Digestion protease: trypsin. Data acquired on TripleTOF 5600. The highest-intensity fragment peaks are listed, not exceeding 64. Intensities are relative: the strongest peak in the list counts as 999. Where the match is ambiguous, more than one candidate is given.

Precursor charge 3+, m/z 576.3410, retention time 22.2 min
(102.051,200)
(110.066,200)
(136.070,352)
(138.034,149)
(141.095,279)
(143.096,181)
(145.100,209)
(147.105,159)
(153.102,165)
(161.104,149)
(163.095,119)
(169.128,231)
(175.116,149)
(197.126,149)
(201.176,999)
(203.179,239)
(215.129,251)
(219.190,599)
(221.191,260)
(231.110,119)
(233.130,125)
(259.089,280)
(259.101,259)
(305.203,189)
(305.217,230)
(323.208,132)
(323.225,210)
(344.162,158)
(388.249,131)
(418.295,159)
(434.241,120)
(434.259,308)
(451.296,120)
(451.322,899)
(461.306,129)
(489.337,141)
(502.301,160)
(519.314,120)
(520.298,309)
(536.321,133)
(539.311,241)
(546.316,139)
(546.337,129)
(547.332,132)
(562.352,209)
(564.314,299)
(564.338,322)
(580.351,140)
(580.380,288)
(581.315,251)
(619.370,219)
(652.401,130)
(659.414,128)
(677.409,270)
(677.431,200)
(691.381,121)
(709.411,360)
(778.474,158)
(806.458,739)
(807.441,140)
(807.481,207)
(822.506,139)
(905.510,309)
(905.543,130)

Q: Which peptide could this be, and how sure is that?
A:
- [+304.2054]-TGTLEVIEEK[+304.2054], probability 0.99

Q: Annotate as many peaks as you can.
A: [(451.322, "y1"), (546.316, "b3-H2O"), (562.352, "y2-H2O"), (564.338, "b3"), (580.351, "y2"), (659.414, "b4-H2O"), (677.409, "b4"), (691.381, "y3-H2O"), (709.411, "y3"), (806.458, "b5"), (905.510, "b6")]

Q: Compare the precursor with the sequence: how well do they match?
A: Using the theoretical m/z of 576.3397, one obtains an error of +2.2 ppm.

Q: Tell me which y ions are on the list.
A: y1, y2 and y3.

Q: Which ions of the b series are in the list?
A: b3, b4, b5 and b6.

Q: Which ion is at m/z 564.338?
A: Identity of m/z 564.338: b3 - the first 3 residues (TGT), charge 1+.